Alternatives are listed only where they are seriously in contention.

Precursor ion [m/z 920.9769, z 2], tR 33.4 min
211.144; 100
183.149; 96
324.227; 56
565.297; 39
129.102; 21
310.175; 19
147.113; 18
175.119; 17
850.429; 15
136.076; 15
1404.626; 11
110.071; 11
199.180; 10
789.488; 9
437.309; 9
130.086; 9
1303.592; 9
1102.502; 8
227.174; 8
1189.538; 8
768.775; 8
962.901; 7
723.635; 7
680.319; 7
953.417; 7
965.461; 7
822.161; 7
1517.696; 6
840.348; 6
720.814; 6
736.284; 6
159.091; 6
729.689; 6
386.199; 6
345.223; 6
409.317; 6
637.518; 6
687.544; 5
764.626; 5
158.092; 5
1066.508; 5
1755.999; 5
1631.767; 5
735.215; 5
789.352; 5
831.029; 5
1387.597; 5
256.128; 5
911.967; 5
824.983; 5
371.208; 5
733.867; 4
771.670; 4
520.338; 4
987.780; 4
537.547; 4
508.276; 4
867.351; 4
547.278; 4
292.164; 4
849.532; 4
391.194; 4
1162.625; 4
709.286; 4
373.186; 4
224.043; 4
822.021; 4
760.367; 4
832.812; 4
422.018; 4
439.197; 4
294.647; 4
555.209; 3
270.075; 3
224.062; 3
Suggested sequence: PILLTNSHDGLDGPTYK
Confidence: 99%
Mods: none | Formula: C82H129N21O27 | Calculated mass: 1839.9367 Da | Mass error: +1.4 ppm | Matched intensity: 68% | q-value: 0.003 | Species: Mus musculus | Measured neutral mass: 1839.939 Da | Cleavage: one end was not made by the enzyme | Stretches of unproven order: P1-I2, G10-L11, P14-T15
Assignments: 110.071: immonium H; 129.102: y1-18; 130.086: y1-17; 136.076: immonium Y; 147.113: y1; 183.149: a2; 199.180: int IL-28; 211.144: b2; 227.174: int IL; 256.128: int GPT; 292.164: y2-18; 310.175: y2; 324.227: b3; 409.317: a4; 437.309: b4; 508.276: y4; 547.278: y5-18; 565.297: y5; 680.319: y6; 850.429: y8; 911.967: precursor-18^2; 965.461: y9; 1102.502: y10; 1189.538: y11; 1303.592: y12; 1387.597: y13-17; 1404.626: y13; 1517.696: y14

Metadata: The sample derives from Mus musculus. Cleaved with trypsin. Instrument: Q Exactive HF; fragmentation: HCD.